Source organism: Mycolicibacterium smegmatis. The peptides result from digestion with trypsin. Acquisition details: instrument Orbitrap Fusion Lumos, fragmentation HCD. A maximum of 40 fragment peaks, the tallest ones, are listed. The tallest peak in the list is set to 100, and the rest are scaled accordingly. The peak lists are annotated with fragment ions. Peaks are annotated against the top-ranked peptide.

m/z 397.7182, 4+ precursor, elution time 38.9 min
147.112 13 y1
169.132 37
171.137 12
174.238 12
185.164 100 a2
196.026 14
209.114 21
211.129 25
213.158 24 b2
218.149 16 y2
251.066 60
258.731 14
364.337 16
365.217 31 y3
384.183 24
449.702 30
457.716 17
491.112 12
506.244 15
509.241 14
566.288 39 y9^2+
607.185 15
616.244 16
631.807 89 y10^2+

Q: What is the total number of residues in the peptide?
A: 13 residues.

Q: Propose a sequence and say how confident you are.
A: LVIMNLRDHMFAK - 0.99

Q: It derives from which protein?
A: Iron-sulfur-binding reductase (MSMEI_0673, I7FE09), residues 324 to 336.

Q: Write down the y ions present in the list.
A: y1, y2, y3, y9 and y10.